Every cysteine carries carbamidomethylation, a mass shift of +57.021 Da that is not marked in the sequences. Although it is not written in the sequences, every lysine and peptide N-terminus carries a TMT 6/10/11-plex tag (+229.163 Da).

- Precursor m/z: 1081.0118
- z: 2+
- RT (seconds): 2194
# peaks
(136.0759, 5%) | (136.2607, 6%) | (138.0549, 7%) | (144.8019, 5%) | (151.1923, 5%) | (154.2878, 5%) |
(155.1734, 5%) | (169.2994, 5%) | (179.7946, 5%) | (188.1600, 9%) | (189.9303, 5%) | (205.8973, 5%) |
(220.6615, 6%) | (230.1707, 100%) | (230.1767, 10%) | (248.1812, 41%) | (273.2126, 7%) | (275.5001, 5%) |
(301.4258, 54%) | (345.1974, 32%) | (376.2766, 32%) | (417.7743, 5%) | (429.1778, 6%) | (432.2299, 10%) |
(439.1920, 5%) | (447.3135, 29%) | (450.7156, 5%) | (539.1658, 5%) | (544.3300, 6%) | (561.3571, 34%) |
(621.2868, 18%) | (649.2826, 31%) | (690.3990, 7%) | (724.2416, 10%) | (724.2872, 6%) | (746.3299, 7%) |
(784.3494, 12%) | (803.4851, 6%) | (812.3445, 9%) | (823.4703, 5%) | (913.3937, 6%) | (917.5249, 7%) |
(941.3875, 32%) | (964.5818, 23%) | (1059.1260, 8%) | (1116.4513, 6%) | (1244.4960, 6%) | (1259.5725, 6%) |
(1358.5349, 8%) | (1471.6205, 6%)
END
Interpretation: DSGCYESSENLENAK (prob. 99%)
Modifications: only the fixed ones
Elemental formula: C83[13C]8H143N21[15N]2O35S
Calculated monoisotopic mass: 2160.0047 Da
Precursor error: +2.0 ppm
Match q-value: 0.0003
Protein match: SAM and SH3 domain-containing protein 1 (Sash1, P59808)
Location: 717-731
Residues whose order the peaks leave open: G3-C4, S7-E9
Assignments: 136.08 immonium Y | 230.17 tag ion | 345.20 b1+ | 376.28 y1+ | 432.23 b2+ | 447.31 y2+ | 544.33 y3-NH3+ | 561.36 y3+ | 621.29 a4+ | 649.28 b4+ | 690.40 y4+ | 784.35 a5+ | 803.49 y5+ | 812.34 b5+ | 913.39 a6+ | 917.52 y6+ | 941.39 b6+ | 1244.50 b9+ | 1358.53 b10+ | 1471.62 b11+

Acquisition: Species sampled: Mus musculus. The sample: run type: fraction series; material: hippocampus; time: 12 months of age; extract: RIPA-insoluble fraction (8 M urea, 2% SDS); tmt mix: wild type and N40K transgenic; fraction: 15. The digesting enzyme was trypsin. MS instrument: Q Exactive HF | fragmentation: HCD.